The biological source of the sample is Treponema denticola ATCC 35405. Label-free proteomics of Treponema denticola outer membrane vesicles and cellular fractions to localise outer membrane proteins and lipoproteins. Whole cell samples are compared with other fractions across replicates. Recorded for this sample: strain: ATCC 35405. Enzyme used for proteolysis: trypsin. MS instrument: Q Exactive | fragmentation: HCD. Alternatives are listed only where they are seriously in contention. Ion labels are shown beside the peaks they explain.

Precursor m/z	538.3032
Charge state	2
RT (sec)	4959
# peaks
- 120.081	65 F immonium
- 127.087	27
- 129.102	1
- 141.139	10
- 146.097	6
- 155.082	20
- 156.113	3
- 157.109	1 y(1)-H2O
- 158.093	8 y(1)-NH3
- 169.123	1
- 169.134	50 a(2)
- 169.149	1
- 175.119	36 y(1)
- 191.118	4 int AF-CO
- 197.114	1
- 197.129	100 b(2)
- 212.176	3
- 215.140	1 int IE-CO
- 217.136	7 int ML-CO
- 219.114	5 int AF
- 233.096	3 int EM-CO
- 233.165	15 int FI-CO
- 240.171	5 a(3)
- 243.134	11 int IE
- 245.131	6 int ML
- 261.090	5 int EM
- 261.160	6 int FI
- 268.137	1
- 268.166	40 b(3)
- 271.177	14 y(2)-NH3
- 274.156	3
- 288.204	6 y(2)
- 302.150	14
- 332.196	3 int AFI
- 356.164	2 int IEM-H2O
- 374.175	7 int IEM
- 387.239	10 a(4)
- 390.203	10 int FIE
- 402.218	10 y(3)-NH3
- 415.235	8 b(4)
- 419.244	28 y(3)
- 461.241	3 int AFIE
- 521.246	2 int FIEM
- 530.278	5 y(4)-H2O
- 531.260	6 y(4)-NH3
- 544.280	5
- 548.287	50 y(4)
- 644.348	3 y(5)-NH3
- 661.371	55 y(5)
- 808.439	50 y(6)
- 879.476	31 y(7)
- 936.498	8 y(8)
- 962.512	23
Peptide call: [+26.0157]-IGAFIEMLR [fairly confident, 90%]
Calculated mass: 1074.5896 Da
Precursor mass error: +2.1 ppm
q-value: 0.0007
From protein: (R)-2-hydroxyglutaryl-CoA dehydratase, beta subunit, putative (TDE_0389, Q73QQ4)
Species: Treponema denticola
Observed mass: 1074.592 Da